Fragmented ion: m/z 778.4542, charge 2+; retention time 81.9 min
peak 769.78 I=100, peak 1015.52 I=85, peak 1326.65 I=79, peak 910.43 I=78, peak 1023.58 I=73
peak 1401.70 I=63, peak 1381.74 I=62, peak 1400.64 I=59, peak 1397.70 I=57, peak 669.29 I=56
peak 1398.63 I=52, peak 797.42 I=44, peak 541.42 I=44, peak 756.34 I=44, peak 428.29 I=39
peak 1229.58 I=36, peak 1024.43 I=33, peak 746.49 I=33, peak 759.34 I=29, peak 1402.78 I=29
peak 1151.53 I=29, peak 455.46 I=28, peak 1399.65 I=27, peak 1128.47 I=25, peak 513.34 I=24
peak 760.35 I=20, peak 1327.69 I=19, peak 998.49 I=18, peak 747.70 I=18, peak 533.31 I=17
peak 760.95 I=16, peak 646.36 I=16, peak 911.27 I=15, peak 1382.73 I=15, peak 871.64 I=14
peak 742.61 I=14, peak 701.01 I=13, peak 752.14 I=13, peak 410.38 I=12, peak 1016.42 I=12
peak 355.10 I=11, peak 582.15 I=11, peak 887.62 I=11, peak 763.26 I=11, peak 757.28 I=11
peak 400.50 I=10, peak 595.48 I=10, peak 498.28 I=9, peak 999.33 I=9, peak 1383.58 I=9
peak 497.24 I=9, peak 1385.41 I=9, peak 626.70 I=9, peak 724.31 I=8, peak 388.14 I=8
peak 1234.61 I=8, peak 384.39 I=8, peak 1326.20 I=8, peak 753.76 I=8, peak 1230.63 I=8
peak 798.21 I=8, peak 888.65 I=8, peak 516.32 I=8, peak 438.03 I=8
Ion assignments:
ion	m/z
y4	533.31
y5 +I	646.36
y6 +L	759.34
y8 +QQ	1015.52
y9 +I	1128.47
y10 +T	1229.58
b2 +[TMT6plex]-PT	428.29
b3 +I	541.42
b4 +Q	669.29
b5 +Q	797.42
b6 +L	910.43
b7 +I	1023.58
b8 +Q	1151.53
b10 +TE	1381.74
y3-NH3	388.14
y4-NH3	516.32
y8-NH3	998.49
b9-H2O	1234.61
a3	513.34
p-H2O++	769.78
b6 13C	911.27
y8-NH3 13C	999.33
y8 13C	1016.42
b7 13C	1024.43
y10 13C	1230.63
b10 13C	1382.73
Proposed peptide: [TMT6plex]-PTIQQLIQTER
Probability correct: 0.99
Alternatives: -
Formula: C65[13C]4H119N18[15N]O21; Calculated mass: 1554.8932 Da; Precursor mass error: +0.4 ppm; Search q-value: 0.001; Measured neutral mass: 1554.894 Da

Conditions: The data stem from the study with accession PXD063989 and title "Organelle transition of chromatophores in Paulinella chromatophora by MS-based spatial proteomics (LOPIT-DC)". The specimen is from Paulinella chromatophora. Digestion enzyme: trypsin. Acquisition details: instrument Orbitrap Fusion Lumos, fragmentation CID. MS2 resolution: low (0.5 m/z tolerance).